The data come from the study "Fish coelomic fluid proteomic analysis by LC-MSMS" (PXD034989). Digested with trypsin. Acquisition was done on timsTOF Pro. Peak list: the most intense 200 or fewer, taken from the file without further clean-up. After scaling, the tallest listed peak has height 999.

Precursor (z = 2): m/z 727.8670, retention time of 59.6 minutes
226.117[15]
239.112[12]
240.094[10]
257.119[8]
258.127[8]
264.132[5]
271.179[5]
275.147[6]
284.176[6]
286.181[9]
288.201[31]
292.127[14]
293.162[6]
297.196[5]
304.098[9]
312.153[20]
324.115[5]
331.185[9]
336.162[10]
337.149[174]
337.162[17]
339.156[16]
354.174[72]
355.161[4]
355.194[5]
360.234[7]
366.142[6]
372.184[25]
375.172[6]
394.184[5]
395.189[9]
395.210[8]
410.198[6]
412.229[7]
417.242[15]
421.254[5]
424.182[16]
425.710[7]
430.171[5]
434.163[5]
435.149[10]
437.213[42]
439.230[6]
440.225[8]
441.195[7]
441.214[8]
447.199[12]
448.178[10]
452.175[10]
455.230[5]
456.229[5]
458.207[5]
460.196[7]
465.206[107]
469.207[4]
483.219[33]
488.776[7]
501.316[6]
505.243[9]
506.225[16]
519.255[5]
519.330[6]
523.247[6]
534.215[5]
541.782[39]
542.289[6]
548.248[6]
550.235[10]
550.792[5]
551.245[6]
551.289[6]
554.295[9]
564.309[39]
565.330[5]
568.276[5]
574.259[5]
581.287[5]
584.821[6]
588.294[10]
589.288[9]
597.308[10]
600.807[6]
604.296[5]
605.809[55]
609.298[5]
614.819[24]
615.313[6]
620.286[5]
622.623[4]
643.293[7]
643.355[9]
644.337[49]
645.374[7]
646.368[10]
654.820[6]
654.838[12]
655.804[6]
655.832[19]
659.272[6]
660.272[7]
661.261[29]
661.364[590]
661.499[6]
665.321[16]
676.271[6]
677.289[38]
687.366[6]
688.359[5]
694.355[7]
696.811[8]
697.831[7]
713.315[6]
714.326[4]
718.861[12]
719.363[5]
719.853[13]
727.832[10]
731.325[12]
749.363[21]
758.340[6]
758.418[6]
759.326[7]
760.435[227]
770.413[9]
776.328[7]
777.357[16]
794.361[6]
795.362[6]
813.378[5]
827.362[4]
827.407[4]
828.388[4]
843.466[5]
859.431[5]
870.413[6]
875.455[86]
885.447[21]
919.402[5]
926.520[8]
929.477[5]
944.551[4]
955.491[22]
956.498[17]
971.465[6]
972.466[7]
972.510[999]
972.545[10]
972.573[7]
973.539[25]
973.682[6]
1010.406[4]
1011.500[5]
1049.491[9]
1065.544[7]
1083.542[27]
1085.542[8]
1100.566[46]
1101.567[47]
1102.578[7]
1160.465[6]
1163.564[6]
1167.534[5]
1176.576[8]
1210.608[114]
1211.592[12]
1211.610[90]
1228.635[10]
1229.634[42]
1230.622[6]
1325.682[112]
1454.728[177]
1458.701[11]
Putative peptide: EPQQPDVPFELR - firm
Calculated monoisotopic mass: 1453.7201 Da
Intensity explained: 75%
Backbone bonds with an ion: 10 of 11
Measured neutral mass: 1453.719 Da
Marked peaks:
y2 +LR 288.201
y3 +E 417.242
y4 +F 564.309
y5 +P 661.364
y6 +V 760.435
y7 +D 875.455
y8 +P 972.510
y9 +Q 1100.566
y9++ 550.792
y10 +Q 1228.635
y10++ 614.819
y11 +P 1325.682
b3 +EPQ 355.161
b4 +Q 483.219
b7 +PDV 794.361
b10 +PFE 1167.534
y2-NH3 271.179
y5-H2O 643.355
y5-NH3 644.337
y8-NH3 955.491
y9-NH3 1083.542
y9-H2O++ 541.782
y10-H2O 1210.608
y10-NH3 1211.592
y10-H2O++ 605.809
y11-NH3++ 654.838
b3-H2O 337.149
b4-H2O 465.206
b6-H2O 677.289
parent-H2O++ 718.861
parent 1454.728
int PQ 226.117
int PDV 312.153
int PQQ 354.174
int PQQPDV 665.321
y9-H2O++ M+1 542.289
y9++ M+1 551.289
parent-H2O++ M+1 719.363
b7 M+1 795.362
y8-NH3 M+1 956.498
y9 M+1 1101.567
y9 M+2 1102.578
y10-H2O M+1 1211.610